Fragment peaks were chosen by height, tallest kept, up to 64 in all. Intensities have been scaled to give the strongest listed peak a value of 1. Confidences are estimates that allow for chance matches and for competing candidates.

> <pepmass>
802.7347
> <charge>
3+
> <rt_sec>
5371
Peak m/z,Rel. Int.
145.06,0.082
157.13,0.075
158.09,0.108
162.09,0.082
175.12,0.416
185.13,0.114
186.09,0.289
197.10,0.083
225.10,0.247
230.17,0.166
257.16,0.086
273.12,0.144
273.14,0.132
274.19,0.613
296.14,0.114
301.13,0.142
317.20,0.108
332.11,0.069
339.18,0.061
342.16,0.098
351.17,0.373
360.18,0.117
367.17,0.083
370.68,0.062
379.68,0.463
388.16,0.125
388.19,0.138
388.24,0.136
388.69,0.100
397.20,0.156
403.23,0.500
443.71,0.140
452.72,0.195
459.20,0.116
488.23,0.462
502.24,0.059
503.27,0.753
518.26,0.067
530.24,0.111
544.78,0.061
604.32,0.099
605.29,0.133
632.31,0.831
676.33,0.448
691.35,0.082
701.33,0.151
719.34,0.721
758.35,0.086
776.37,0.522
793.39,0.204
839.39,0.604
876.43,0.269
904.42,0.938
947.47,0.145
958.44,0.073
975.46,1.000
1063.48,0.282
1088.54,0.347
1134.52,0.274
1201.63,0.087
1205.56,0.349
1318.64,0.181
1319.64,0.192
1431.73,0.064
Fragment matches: 175.12 -> y(1) +R, 274.19 -> y(2) +V, 403.23 -> y(3) +E, 518.26 -> y(4) +D, 605.29 -> y(5) +S, 676.33 -> y(6) +A, 839.39 -> y(7) +Y, 1063.48 -> y(9) +SH, 1134.52 -> y(10) +A, 1205.56 -> y(11) +A, 1318.64 -> y(12) +L, 1431.73 -> y(13) +L, 317.20 -> b(1) +(tmt)-S, 388.24 -> b(2) +A, 503.27 -> b(3) +D, 632.31 -> b(4) +E, 719.34 -> b(5) +S, 776.37 -> b(6) +G, 904.42 -> b(7) +Q, 975.46 -> b(8) +A, 1088.54 -> b(9) +L, 1201.63 -> b(10) +L, 158.09 -> y(1)-NH3, 257.16 -> y(2)-NH3, 701.33 -> b(5)-H2O, 758.35 -> b(6)-H2O, 958.44 -> b(8)-NH3, 604.32 -> a(4), 691.35 -> a(5), 876.43 -> a(7), 947.47 -> a(8), 145.06 -> SG internal, 157.13 -> AL-CO internal, 185.13 -> AL internal, 186.09 -> GQ internal, 197.10 -> SH-CO internal, 225.10 -> SH internal, 273.12 -> SGQ internal, 273.14 -> HY-CO internal, 296.14 -> ASH internal, 301.13 -> HY internal, 332.11 -> DES internal, 367.17 -> AASH internal, 388.16 -> SHY internal, 459.20 -> ASHY internal, 230.17 -> tag ion, 1319.64 -> y(12) isotope
Top candidate: (tmt)-SADESGQALLAASHYASDEVR (secure, 99%)
Mods: a TMT 6/10/11-plex tag on the N-terminus | Error: +6.7 ppm | Intensity explained: 81% | Protein: Spectrin alpha chain, non-erythrocytic 1 (Sptan1, P16546) | Protein positions: 419-439 | Taxon: Mus musculus | Precursor neutral mass: 2405.182 Da | Order not shown by the fragments: S13-H14

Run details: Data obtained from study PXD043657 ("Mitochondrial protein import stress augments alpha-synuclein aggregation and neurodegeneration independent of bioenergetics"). The sample derives from Mus musculus. Mouse model of Parkinson disease expressing A53T alpha-synuclein was compared with the same model carrying a mild mitochondrial protein import clogger (Ant1 mutant). Detergent-insoluble fractions of spinal cord were analysed by TMT proteomics to find co-aggregating mitochondrial proteins. Experimental condition: material: spinal cord, Triton X-100 insoluble fraction; extract: 0.5% Triton X-100 insoluble fraction. Proteolysis: trypsin. These spectra were measured on Orbitrap Fusion Lumos.